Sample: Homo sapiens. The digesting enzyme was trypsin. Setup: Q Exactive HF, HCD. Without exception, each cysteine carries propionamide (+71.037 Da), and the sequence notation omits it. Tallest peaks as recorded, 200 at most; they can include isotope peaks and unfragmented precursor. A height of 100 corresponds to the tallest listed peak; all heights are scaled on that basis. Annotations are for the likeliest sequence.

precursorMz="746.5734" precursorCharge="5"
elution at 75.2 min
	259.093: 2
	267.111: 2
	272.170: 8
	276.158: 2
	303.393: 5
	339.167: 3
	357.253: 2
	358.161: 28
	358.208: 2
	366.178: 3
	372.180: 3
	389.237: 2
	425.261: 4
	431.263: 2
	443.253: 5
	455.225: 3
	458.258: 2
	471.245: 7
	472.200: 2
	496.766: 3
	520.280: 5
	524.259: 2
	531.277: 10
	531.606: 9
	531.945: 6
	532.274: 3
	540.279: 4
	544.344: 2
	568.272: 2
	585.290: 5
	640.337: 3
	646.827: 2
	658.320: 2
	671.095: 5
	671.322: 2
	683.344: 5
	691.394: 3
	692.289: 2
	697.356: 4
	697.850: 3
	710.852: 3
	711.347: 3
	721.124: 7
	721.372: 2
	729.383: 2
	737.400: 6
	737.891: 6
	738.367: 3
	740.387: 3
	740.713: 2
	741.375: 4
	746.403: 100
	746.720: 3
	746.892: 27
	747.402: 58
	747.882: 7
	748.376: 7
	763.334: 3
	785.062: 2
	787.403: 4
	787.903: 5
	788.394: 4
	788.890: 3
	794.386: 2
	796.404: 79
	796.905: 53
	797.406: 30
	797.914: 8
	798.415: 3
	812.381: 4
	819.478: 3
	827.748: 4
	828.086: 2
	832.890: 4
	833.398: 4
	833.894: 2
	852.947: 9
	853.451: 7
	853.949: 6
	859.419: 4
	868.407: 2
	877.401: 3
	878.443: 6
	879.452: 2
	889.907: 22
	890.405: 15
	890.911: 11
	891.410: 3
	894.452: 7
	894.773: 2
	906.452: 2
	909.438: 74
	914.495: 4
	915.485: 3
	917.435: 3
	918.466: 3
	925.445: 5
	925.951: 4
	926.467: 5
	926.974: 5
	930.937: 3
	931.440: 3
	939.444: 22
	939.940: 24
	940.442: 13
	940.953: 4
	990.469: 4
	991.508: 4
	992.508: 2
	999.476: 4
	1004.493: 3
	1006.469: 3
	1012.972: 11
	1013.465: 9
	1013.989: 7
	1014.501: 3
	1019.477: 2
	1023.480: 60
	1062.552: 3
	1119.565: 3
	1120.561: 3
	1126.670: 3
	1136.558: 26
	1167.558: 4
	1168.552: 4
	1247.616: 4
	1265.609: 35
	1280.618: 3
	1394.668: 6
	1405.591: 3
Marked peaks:
| m/z | ion |
|---|---|
| 425.261 | y3 +LHR |
| 540.279 | y4 +D |
| 1136.558 | y9 |
| 646.827 | y10^2 +R |
| 697.356 | y11^2 +T |
| 796.404 | y13^2 +PT |
| 531.277 | y13^3 |
| 852.947 | y14^2 +L |
| 926.467 | y15^2 +F |
| 524.259 | b4 |
| 859.419 | b7 +YTA |
| 832.890 | b13^2 |
| 889.907 | b14^2 +N |
| 939.444 | b15^2 +V |
| 1012.972 | b16^2 +F |
| 787.403 | y13-18^2 |
| 930.937 | b15-17^2 |
| 358.161 | int. EDL |
| 366.178 | int. DLH |
| 787.903 | y13-18^2 isotope |
| 796.905 | y13^2 isotope |
| 797.406 | y13^2 2nd isotope |
| 797.914 | y13^2 3rd isotope |
| 833.398 | b13^2 isotope |
| 833.894 | b13^2 2nd isotope |
| 853.451 | y14^2 isotope |
| 853.949 | y14^2 2nd isotope |
| 890.405 | b14^2 isotope |
| 890.911 | b14^2 2nd isotope |
| 891.410 | b14^2 3rd isotope |
| 926.974 | y15^2 isotope |
| 931.440 | b15-17^2 isotope |
| 939.940 | b15^2 isotope |
| 940.442 | b15^2 2nd isotope |
| 1013.465 | b16^2 isotope |
Proposed peptide: WTVHYTAPWHQQENVFLPTTRPPCVEDLHR
How sure: 90%
Modified residues: only the fixed ones
Chemical formula: C170H246N48O46S
Calculated monoisotopic mass: 3727.8107 Da
Precursor error: +5.3 ppm
Explained intensity: 40%
From protein: NHS-like protein 1 (NHSL1, Q5SYE7)
Protein's organism: Homo sapiens
Residues the ladder does not order: W1-H4, Y5-A7, P8-E13, P18-T19, P22-E26, L28-R30